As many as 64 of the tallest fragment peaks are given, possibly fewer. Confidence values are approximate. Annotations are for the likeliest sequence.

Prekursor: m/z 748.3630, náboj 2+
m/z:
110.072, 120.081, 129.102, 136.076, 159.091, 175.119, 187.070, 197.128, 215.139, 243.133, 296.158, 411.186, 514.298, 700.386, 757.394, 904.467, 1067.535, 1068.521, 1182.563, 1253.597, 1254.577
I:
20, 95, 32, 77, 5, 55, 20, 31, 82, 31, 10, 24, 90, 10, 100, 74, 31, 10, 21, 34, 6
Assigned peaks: 757.394: y6 | 120.081: imm F | 514.298: y4 | 215.139: a2 | 136.076: imm Y | 904.467: y7 | 175.119: y1 | 1253.597: y10 | 1067.535: y8 | 243.133: b2 | 411.186: b4-H2O | 1182.563: y9 | 187.070: internal AD | 700.386: y5 | 296.158: b3-H2O | 159.091: imm W
ID: ELADYFGWPLER - secure, 99%
PTMs: none
Elemental formula: C71H98N16O20
Precursor mass error: -1.9 ppm
Explained intensity: 89%
Bonds covered: 8 of 11
Source protein: Glycosyl transferase WbpY (wbpY, Q88LX6)
Position in protein: 158-169

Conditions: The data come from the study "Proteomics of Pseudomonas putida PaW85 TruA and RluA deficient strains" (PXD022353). Organism: Pseudomonas putida KT2440. Recorded for this sample: strain: PaW85 (KT2440 isogenic); material: whole cells; genotype: wild type; medium: M9 glucose + casamino acids; time: mid-log phase. The enzyme used for digestion was trypsin. These spectra were measured on LTQ Orbitrap XL.